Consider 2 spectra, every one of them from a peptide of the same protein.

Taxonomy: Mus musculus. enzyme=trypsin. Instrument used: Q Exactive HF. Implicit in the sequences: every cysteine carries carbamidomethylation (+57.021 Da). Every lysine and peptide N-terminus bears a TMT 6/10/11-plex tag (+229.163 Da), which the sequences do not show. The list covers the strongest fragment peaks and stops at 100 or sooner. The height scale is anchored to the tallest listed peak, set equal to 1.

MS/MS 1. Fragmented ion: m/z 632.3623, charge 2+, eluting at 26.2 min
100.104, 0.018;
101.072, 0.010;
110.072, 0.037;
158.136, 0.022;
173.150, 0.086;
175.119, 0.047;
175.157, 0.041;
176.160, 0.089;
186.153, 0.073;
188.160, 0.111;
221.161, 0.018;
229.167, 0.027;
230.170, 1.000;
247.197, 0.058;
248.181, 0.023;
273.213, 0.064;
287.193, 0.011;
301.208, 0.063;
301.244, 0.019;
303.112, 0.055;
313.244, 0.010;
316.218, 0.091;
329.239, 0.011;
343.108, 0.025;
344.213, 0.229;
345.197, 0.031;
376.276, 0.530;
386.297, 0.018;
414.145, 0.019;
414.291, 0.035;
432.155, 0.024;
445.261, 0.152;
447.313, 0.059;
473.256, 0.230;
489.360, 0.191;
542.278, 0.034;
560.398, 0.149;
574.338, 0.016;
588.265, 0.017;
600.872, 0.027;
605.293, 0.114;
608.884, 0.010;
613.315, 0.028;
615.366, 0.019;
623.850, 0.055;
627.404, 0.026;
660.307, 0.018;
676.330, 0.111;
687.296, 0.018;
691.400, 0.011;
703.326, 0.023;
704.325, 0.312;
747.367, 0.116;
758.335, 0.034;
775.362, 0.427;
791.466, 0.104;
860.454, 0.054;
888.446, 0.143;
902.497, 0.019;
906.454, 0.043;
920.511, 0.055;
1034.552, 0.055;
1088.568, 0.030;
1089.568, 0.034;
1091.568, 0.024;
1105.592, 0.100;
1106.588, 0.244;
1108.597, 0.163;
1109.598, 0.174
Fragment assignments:
- y1+, 376.276
- y2+, 489.360
- y3+, 560.398
- y4++, 316.218
- y5+, 791.466
- y6+, 920.511
- b1+, 344.213
- b2+, 473.256
- b4+, 704.325
- b5+, 775.362
- b6+, 888.446
- y6-H2O+, 902.497
- b4-NH3+, 687.296
- b5-NH3+, 758.335
- a2+, 445.261
- a3+, 605.293
- a4+, 676.330
- a5+, 747.367
- a6+, 860.454
- prec-NH3++, 623.850
- internal CAA, 303.112
- internal ECAA, 432.155
- whole tag, 230.170
Sequence: NECAAIK (0.99)

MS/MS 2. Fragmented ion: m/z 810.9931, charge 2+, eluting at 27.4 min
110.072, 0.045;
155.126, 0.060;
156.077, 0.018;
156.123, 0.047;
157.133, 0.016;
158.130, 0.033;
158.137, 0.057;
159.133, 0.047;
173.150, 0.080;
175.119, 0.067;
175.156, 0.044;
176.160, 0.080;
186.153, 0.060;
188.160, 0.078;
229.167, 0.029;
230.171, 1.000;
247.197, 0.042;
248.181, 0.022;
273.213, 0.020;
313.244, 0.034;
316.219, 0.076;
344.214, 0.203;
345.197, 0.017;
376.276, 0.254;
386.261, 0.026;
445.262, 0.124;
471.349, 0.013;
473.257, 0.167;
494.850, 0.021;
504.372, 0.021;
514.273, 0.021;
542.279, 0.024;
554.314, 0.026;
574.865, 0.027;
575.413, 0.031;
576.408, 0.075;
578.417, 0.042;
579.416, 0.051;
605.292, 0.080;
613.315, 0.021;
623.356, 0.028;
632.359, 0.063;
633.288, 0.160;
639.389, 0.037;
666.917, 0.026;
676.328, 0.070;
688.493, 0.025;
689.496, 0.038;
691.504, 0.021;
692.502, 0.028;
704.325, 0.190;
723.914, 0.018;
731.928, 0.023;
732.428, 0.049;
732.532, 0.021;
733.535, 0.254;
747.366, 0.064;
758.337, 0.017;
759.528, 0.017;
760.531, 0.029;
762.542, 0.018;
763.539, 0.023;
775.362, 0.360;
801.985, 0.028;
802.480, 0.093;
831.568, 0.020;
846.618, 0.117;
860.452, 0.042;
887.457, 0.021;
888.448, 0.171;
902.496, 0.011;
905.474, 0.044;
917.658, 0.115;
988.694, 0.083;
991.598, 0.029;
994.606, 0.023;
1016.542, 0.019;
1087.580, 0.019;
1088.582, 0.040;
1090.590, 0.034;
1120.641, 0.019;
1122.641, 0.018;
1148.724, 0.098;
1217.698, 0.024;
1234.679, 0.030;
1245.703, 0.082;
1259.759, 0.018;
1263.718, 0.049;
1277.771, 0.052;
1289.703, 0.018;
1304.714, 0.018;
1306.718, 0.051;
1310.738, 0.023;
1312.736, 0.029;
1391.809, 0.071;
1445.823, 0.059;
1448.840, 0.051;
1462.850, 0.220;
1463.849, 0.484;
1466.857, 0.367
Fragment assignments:
- y1+, 376.276
- y2+, 733.535
- y3+, 846.618
- y4+, 917.658
- y5+, 988.694
- y5++, 494.850
- y6+, 1148.724
- y6++, 574.865
- y7+, 1277.771
- y7++, 639.389
- b1+, 344.214
- b2+, 473.257
- b3+, 633.288
- b4+, 704.325
- b5+, 775.362
- b6+, 888.448
- b7+, 1245.703
- b7++, 623.356
- y7-H2O+, 1259.759
- b5-NH3+, 758.337
- a1+, 316.219
- a2+, 445.262
- a3+, 605.292
- a4+, 676.328
- a5+, 747.366
- a6+, 860.452
- prec-H2O++, 801.985
- prec-NH3++, 802.480
- whole tag, 230.171
Sequence: NECAAIKK (0.99)

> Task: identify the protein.
Histone-lysine N-methyltransferase Smyd1 (Smyd1, P97443).

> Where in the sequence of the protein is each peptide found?
NECAAIK (88-94), NECAAIKK (88-95).

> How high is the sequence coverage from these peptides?
8 of 490 residues (2%).